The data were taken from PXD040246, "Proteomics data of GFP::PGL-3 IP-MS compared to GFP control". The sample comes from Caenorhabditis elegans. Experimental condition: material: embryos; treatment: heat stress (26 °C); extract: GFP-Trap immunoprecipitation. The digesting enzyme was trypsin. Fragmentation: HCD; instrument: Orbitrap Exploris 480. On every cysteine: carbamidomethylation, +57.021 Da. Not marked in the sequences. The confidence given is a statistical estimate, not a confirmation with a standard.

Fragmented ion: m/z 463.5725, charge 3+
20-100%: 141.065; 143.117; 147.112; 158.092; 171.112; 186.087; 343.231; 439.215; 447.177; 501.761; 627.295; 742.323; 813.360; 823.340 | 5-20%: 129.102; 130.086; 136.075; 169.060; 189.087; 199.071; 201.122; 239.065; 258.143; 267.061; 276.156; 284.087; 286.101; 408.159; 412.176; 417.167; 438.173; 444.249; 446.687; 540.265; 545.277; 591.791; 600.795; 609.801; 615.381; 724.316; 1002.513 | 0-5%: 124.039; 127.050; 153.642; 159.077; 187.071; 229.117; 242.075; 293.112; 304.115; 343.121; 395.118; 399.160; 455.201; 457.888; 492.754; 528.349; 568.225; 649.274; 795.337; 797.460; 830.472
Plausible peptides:
  AVESN(deam)GSQSGKPVK	99%
PTMs: deamidation on N5
Theoretical neutral mass: 1387.6943 Da
Mass error: +1.0 ppm
Share of listed intensity explained: 31%
Backbone bonds with an ion: 9 of 13
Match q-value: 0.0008
Protein: Peptidyl-prolyl cis-trans isomerase 3 (cyn-3, P52011)
Location: 148-161
Observed mass: 1387.696 Da
What each peak is: y1-H2O 129.10; y1-NH3 130.09; a2 143.12; y1 147.11; b2 171.11; y3 343.23; y9++ 444.25; prec-NH3+++ 457.89; y10-H2O++ 492.75; y10++ 501.76; y5 528.35; y11++ 545.28; y12-H2O++ 600.80; y12++ 609.80; y6 615.38; y8 830.47; y10 1002.51